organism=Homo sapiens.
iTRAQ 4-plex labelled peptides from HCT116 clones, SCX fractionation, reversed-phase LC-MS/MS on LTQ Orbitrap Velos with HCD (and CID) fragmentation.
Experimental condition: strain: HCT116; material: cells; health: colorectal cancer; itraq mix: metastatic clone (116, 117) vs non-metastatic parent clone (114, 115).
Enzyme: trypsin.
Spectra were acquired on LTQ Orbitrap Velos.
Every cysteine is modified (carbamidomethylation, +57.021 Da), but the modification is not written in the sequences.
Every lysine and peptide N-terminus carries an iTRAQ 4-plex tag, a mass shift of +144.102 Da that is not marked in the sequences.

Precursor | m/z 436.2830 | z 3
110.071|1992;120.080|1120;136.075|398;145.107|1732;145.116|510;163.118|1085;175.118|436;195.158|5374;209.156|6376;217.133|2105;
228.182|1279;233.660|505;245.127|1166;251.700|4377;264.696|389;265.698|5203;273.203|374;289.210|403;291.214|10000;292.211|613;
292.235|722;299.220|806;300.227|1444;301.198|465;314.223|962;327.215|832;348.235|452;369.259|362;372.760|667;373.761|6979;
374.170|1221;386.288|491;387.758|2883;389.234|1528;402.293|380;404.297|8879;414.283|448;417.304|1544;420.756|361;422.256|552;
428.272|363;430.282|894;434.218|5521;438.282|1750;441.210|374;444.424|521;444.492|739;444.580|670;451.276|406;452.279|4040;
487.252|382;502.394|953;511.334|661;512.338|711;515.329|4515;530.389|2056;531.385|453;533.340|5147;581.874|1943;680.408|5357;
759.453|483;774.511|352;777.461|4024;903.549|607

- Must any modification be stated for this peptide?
  No reportable modification.

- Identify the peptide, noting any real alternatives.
  KLPFEIK
Reliability: very high, 99%

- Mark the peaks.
  m/z 291.214: y1
m/z 404.297: y2
m/z 533.340: y3
m/z 680.408: y4
m/z 777.461: y5
m/z 389.234: y5^2+
m/z 417.304: b1
m/z 209.156: b1^2+
m/z 530.389: b2
m/z 265.698: b2^2+
m/z 314.223: b3^2+
m/z 774.511: b4
m/z 387.758: b4^2+
m/z 903.549: b5
m/z 452.279: b5^2+
m/z 273.203: y1-H2O
m/z 386.288: y2-H2O
m/z 515.329: y3-H2O
m/z 759.453: y5-H2O
m/z 502.394: a2
m/z 430.282: p-H2O^3+
m/z 217.133: int(PF-CO)
m/z 245.127: int(PF)
m/z 374.170: int(PFE)
m/z 487.252: int(LPFE)
m/z 120.080: Imm-F

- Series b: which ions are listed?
  b1, b2, b3, b4 and b5.

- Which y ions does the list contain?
  y1, y2, y3, y4 and y5.

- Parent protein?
  Aspartate--tRNA ligase, mitochondrial (DARS2, Q6PI48), residues 154 to 160.